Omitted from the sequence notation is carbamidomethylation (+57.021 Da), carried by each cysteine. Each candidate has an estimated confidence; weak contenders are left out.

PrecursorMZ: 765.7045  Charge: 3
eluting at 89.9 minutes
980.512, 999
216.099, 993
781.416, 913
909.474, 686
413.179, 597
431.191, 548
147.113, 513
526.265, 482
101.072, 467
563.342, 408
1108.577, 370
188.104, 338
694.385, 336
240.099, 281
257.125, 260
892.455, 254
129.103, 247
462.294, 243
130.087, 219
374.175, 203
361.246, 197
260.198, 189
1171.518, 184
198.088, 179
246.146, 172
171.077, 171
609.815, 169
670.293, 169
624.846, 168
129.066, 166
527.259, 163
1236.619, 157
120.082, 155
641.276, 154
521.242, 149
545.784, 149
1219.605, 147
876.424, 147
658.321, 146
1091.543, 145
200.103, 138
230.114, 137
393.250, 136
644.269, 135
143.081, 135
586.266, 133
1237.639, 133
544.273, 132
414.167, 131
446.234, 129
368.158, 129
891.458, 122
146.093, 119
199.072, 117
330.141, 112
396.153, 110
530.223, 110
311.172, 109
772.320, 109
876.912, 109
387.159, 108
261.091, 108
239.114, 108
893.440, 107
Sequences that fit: {"NTNTINN(deam)GTQQQAQSMTTTIK": "90%", "NTNTINNGTQ(deam)QQAQSMTTTIK": "5%"}
Mass error: +4.7 ppm
Matched intensity: 73%
Source protein: Probable ATP-dependent RNA helicase DDX6 (DDX6, P26196)
Residues: 47-67
Precursor neutral mass: 2294.092 Da
Residues the ladder does not order: N1-T2, N7-Q11
Peak assignments for the leading candidate:
101.072	immonium Q
129.103	y1-H2O+
130.087	y1-NH3+
147.113	y1+
188.104	a2+
198.088	b2-H2O+
199.072	b2-NH3+
200.103	QA internal
216.099	b2+
230.114	TQ internal
257.125	QQ internal
260.198	y2+
330.141	b3+
361.246	y3+
413.179	b4-H2O+
414.167	b4-NH3+
431.191	b4+
446.234	y8-H2O++
462.294	y4+
526.265	b5-H2O+
544.273	b5+
545.784	y10-H2O++
563.342	y5+
609.815	y11-H2O++
658.321	b6+
694.385	y6+
781.416	y7+
876.424	y16++
891.458	y8-H2O+
892.455	y8-NH3+
909.474	y8+
980.512	y9+
1091.543	y10-NH3+
1108.577	y10+
1219.605	y11-NH3+

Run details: The sample originates from Homo sapiens. Recorded for this sample: material: colorectal tissue, microdissected cells (FFPE); clinical group: cancer. The sample was digested using trypsin. Fragment ions were generated by HCD.